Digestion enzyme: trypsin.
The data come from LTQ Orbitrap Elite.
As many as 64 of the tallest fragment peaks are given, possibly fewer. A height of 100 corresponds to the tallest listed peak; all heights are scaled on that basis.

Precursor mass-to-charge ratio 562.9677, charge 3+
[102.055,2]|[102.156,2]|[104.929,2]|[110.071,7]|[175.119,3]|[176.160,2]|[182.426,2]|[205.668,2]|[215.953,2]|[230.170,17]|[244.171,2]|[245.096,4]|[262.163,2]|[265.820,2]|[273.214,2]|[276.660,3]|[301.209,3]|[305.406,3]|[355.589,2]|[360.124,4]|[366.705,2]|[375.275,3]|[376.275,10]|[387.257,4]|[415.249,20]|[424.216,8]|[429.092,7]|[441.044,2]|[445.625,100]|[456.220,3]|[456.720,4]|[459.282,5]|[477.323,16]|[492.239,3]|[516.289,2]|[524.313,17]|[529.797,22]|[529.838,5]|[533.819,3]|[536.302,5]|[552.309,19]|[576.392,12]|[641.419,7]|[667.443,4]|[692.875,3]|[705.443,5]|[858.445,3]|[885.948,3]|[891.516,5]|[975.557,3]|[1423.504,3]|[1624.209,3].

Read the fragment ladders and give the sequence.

The precursor sits at m/z 562.9677 with charge 3+, so the neutral mass is 1685.881 Da.

Stepping through the y ions from the C-terminus, beginning from water plus a proton (19.018):
y1 376.275: +357.257 = K(+229.16)
y2 477.323: +101.048 = T
y3 576.392: +99.069 = V
y4 705.443: +129.051 = E
y(n) 891.516: +186.073 = a gap that fits W, or A + D, or E + G (order open)
The last y ion falls 795.37 short of MH+, which corresponds to an open gap

b series from the N-terminal end, starting value H+ (1.007):
b1 301.209: +300.202 = A with the terminal +229.16
b2 415.249: +114.040 = N
b3 552.309: +137.060 = H

The complement of y 891.516 lies 244.07 from b 552.309: a gap that fits D + E, or M(+15.99) + P (order open)

Combined: (tmt)-ANH{244.07}{186.073}EVTK(tmt). These steps give only the mass of each gap.

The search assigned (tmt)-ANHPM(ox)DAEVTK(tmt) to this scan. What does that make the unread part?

PM(ox) accounts for the 244.07 gap (calc. 244.088).
DA accounts for the 186.073 gap (calc. 186.064).
Whole peptide: calculated 1685.881 Da, measured 1685.881.

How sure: confident, 99%
Explained peaks:
415.25: b2
552.31: b3
524.31: a3
230.17: intact tag
477.32: y2
576.39: y3
376.28: y1
110.07: immonium H
891.52: y6
705.44: y4
360.12: int PM(ox)D
387.26: a2
456.72: b6^2 iso1
301.21: b1
456.22: b6^2
276.66: b3^2
273.21: a1
102.06: immonium E